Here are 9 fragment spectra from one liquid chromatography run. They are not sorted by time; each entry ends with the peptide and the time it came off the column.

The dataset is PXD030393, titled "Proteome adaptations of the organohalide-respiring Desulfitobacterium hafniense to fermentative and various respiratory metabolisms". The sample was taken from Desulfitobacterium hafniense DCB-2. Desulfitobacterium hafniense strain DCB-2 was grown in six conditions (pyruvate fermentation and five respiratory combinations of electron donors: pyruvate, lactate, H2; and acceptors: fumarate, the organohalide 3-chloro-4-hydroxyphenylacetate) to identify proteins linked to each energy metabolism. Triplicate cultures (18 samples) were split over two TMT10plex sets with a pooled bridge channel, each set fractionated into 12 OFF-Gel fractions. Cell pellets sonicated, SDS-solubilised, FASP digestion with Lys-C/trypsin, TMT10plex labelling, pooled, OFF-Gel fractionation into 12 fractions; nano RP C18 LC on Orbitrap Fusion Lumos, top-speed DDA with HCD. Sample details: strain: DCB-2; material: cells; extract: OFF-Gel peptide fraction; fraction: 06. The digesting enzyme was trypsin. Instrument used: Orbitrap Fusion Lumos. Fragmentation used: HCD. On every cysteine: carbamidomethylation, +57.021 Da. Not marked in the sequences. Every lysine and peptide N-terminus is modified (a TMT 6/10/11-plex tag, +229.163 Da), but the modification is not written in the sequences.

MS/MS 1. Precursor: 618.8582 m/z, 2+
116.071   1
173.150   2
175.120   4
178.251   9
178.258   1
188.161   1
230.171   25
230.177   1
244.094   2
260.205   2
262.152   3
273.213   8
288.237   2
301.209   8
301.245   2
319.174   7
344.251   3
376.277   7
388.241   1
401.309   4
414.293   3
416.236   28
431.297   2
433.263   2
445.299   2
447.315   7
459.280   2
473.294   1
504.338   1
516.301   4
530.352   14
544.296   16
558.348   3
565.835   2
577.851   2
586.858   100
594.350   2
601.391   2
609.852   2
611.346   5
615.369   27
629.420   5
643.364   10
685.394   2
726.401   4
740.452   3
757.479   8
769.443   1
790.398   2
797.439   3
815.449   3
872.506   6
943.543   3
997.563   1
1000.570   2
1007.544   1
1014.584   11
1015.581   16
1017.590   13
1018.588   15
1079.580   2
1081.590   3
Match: ADQVM[+15.9949]AK
Estimated confidence: firm, 99%
Close rivals: -
Labelled peaks: 230.171 [cleaved tag]; 273.213 [a1]; 301.209 [b1]; 376.277 [y1]; 388.241 [a2]; 416.236 [b2]; 447.315 [y2]; 516.301 [a3]; 530.352 [y3-CH4SO]; 544.296 [b3]; 586.858 [precursor-CH4SO++]; 594.350 [y3]; 609.852 [precursor-H2O++]; 615.369 [a4]; 629.420 [y4-CH4SO]; 643.364 [b4]; 726.401 [b5-CH4SO]; 757.479 [y5-CH4SO]; 790.398 [b5]; 797.439 [b6-CH4SO]; 872.506 [y6-CH4SO]
tR = 55.0 min

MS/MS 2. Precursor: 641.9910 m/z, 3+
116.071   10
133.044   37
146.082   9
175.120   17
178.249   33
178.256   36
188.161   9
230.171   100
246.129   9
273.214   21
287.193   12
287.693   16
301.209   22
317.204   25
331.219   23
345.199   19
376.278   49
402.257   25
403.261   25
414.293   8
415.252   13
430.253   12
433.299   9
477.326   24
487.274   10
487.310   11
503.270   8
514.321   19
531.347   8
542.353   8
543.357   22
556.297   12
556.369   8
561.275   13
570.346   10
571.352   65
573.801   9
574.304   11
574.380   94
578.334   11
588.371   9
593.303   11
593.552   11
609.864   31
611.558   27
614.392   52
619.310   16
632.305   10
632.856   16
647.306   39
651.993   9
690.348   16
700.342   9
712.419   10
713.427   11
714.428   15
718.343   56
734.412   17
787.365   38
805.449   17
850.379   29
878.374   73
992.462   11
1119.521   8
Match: AEGCACIQACPTK
Estimated confidence: firm, 99%
Close rivals: -
Labelled peaks: 133.044 [C(cam) immonium]; 230.171 [cleaved tag]; 273.214 [a1]; 287.693 [y3++]; 301.209 [b1]; 376.278 [y1]; 402.257 [a2]; 430.253 [b2]; 477.326 [y2]; 487.274 [b3]; 556.369 [y3-H2O]; 574.380 [y3]; 619.310 [a4]; 647.306 [b4]; 690.348 [a5]; 718.343 [b5]; 734.412 [y4]; 805.449 [y5]; 850.379 [a6]; 878.374 [b6]; 1119.521 [b8]
tR = 65.7 min

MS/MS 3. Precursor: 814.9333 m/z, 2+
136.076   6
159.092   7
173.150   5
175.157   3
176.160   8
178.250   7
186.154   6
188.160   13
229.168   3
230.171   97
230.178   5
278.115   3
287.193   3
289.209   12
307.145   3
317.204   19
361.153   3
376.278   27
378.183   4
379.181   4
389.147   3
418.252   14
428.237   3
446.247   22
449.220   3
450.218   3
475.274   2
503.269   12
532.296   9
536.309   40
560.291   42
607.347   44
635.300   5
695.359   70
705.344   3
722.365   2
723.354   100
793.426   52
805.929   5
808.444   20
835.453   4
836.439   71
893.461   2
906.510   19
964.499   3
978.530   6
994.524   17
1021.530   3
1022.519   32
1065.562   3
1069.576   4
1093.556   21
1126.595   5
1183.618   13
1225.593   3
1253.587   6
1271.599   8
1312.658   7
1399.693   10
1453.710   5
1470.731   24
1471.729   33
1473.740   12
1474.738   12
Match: SEGGYIWACK
Estimated confidence: firm, 99%
Close rivals: -
Labelled peaks: 136.076 [Y immonium]; 159.092 [W immonium]; 230.171 [cleaved tag]; 278.115 [GGY internal]; 289.209 [a1]; 317.204 [b1]; 376.278 [y1]; 418.252 [a2]; 428.237 [b2-H2O]; 446.247 [b2]; 475.274 [a3]; 503.269 [b3]; 532.296 [a4]; 536.309 [y2]; 560.291 [b4]; 607.347 [y3]; 695.359 [a5]; 705.344 [b5-H2O]; 723.354 [b5]; 793.426 [y4]; 805.929 [precursor-H2O++]; 808.444 [a6]; 836.439 [b6]; 906.510 [y5]; 994.524 [a7]; 1022.519 [b7]; 1065.562 [a8]; 1069.576 [y6]; 1093.556 [b8]; 1126.595 [y7]; 1183.618 [y8]; 1225.593 [a9]; 1253.587 [b9]; 1312.658 [y9]
tR = 84.6 min

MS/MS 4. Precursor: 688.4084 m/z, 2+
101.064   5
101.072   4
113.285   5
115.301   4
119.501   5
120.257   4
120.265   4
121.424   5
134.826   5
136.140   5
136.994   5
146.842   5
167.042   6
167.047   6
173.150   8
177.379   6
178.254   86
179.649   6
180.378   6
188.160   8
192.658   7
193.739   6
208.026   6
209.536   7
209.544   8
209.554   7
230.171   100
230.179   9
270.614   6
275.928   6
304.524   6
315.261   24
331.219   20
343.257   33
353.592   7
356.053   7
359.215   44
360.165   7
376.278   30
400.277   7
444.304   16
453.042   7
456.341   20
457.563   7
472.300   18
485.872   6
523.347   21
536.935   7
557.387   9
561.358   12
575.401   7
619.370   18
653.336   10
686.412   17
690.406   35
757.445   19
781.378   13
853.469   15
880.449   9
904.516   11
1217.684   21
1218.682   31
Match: ELFAYFK
Estimated confidence: firm, 99%
Close rivals: -
Labelled peaks: 230.171 [cleaved tag]; 331.219 [a1]; 359.215 [b1]; 376.278 [y1]; 444.304 [a2]; 472.300 [b2]; 523.347 [y2]; 619.370 [b3]; 686.412 [y3]; 690.406 [b4]; 757.445 [y4]; 853.469 [b5]; 904.516 [y5]
tR = 108.2 min

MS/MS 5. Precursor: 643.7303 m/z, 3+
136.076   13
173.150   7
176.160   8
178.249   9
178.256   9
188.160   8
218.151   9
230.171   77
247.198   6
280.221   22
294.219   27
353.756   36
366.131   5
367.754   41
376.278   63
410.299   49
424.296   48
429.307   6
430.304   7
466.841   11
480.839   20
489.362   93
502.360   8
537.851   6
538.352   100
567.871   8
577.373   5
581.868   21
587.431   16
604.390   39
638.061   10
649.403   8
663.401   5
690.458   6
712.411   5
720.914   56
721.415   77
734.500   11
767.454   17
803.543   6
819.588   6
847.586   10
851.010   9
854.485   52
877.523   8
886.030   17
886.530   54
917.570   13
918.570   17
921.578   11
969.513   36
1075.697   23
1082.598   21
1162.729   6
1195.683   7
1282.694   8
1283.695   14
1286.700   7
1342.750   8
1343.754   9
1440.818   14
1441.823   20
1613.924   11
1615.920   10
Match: KFLLDSYDIK
Estimated confidence: firm, 99%
Close rivals: -
Labelled peaks: 136.076 [Y immonium]; 230.171 [cleaved tag]; 294.219 [b1++]; 366.131 [DSY internal]; 367.754 [b2++]; 376.278 [y1]; 424.296 [b3++]; 480.839 [b4++]; 489.362 [y2]; 538.352 [b5++]; 581.868 [b6++]; 587.431 [b1]; 604.390 [y3]; 638.061 [precursor-NH3+++]; 663.401 [b7++]; 720.914 [b8++]; 721.415 [b8++ isotope]; 734.500 [b2]; 767.454 [y4]; 819.588 [a3]; 847.586 [b3]; 854.485 [y5]; 969.513 [y6]; 1075.697 [b5]; 1082.598 [y7]; 1162.729 [b6]; 1195.683 [y8]; 1342.750 [y9]; 1343.754 [y9 isotope]; 1440.818 [b8]; 1441.823 [b8 isotope]
tR = 96.5 min

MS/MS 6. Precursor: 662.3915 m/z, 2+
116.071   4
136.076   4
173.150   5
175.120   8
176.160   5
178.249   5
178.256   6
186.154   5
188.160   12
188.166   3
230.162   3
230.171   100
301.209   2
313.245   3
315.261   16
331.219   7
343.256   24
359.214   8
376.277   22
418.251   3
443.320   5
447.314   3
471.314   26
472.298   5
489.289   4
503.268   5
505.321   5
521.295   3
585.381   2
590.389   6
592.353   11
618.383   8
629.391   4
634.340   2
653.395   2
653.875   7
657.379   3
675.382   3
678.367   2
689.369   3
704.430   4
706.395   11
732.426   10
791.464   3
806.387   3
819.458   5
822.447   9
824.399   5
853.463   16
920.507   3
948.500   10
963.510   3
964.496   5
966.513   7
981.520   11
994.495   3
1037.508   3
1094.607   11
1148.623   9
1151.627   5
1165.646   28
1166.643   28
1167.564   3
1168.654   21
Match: LQFNSEK
Estimated confidence: firm, 99%
Close rivals: -
Labelled peaks: 230.171 [cleaved tag]; 315.261 [a1]; 343.256 [b1]; 376.277 [y1]; 443.320 [a2]; 471.314 [b2]; 505.321 [y2]; 590.389 [a3]; 592.353 [y3]; 618.383 [b3]; 653.875 [precursor-NH3++]; 689.369 [y4-NH3]; 704.430 [a4]; 706.395 [y4]; 732.426 [b4]; 791.464 [a5]; 819.458 [b5]; 853.463 [y5]; 920.507 [a6]; 948.500 [b6]; 963.510 [y6-H2O]; 964.496 [y6-NH3]; 981.520 [y6]
tR = 75.7 min

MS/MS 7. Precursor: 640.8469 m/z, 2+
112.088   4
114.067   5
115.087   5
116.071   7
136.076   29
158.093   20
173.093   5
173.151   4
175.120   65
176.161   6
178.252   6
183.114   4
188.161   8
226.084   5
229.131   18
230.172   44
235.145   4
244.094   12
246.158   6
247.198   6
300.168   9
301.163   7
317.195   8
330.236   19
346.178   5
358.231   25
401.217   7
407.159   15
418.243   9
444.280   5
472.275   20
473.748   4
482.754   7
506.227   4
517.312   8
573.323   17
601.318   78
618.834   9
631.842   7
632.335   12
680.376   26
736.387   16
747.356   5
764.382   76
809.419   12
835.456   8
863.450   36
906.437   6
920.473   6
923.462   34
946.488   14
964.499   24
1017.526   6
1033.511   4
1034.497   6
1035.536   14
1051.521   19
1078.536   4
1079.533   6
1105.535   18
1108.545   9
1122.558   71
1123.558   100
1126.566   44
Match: QNEYVTAAR
Estimated confidence: firm, 99%
Close rivals: -
Labelled peaks: 112.088 [R-NH3 immonium]; 136.076 [Y immonium]; 158.093 [y1-NH3]; 173.093 [TA internal]; 175.120 [y1]; 226.084 [NE-H2O internal]; 229.131 [y2-NH3]; 230.172 [cleaved tag]; 244.094 [NE internal]; 246.158 [y2]; 300.168 [y3-NH3]; 317.195 [y3]; 330.236 [a1]; 358.231 [b1]; 401.217 [y4-NH3]; 407.159 [NEY internal]; 418.243 [y4]; 444.280 [a2]; 472.275 [b2]; 506.227 [NEYV internal]; 517.312 [y5]; 573.323 [a3]; 601.318 [b3]; 631.842 [precursor-H2O++]; 632.335 [precursor-NH3++]; 680.376 [y6]; 736.387 [a4]; 747.356 [b4-NH3]; 764.382 [b4]; 809.419 [y7]; 835.456 [a5]; 863.450 [b5]; 906.437 [y8-NH3]; 923.462 [y8]; 946.488 [b6-H2O]; 964.499 [b6]; 1017.526 [b7-H2O]; 1035.536 [b7]
tR = 53.7 min

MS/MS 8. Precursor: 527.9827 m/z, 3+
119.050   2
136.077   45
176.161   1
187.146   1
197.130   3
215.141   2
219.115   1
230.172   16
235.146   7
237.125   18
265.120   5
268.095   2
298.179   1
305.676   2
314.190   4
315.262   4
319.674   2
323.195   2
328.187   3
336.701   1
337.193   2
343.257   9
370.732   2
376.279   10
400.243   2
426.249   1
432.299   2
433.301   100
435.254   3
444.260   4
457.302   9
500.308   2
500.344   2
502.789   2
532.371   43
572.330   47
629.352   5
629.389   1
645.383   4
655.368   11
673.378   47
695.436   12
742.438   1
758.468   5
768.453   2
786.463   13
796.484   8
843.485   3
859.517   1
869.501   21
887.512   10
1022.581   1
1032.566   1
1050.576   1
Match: INDTITYVGK
Estimated confidence: firm, 99%
Close rivals: -
Labelled peaks: 136.077 [Y immonium]; 187.146 [TI-CO internal]; 197.130 [TI-H2O internal]; 215.141 [TI internal]; 230.172 [cleaved tag]; 237.125 [TY-CO internal]; 265.120 [TY internal]; 315.262 [a1]; 343.257 [b1]; 376.279 [y1]; 433.301 [y2]; 457.302 [b2]; 532.371 [y3]; 572.330 [b3]; 645.383 [a4]; 655.368 [b4-H2O]; 673.378 [b4]; 695.436 [y4]; 758.468 [a5]; 768.453 [b5-H2O]; 786.463 [b5]; 796.484 [y5]; 859.517 [a6]; 869.501 [b6-H2O]; 887.512 [b6]; 1022.581 [a7]; 1032.566 [b7-H2O]; 1050.576 [b7]
tR = 86.2 min

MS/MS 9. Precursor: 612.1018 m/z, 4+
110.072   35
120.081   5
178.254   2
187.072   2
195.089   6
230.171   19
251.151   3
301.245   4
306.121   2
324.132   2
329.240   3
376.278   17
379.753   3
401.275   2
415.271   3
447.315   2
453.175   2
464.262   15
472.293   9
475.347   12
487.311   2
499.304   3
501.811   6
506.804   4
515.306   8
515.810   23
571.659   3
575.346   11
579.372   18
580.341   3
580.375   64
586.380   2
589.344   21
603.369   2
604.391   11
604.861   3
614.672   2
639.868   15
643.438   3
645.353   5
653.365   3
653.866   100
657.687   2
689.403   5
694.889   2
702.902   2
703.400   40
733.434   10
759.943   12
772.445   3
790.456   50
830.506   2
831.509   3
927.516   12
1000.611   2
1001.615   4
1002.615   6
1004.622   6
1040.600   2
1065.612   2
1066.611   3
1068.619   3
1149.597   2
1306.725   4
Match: KGNANSFEVLHGEEVK
Estimated confidence: firm, 99%
Close rivals: -
Labelled peaks: 110.072 [H immonium]; 120.081 [F immonium]; 187.072 [GE internal]; 195.089 [HG internal]; 230.171 [cleaved tag]; 251.151 [LH internal]; 306.121 [HGE-H2O internal]; 324.132 [HGE internal]; 376.278 [y1]; 379.753 [b3++]; 415.271 [b4++]; 453.175 [HGEE internal]; 464.262 [y6++]; 472.293 [b5++]; 475.347 [y2]; 506.804 [b6-H2O++]; 515.810 [b6++]; 571.659 [b12+++]; 580.341 [b7-H2O++]; 586.380 [y3-H2O]; 589.344 [b7++]; 604.391 [y3]; 614.672 [b13+++]; 645.353 [b8-NH3++]; 653.866 [b8++]; 657.687 [b14+++]; 694.889 [b9-NH3++]; 703.400 [b9++]; 733.434 [y4]; 759.943 [b10++]; 772.445 [y5-H2O]; 790.456 [y5]; 927.516 [y6]; 1040.600 [y7]; 1306.725 [b8]
tR = 72.5 min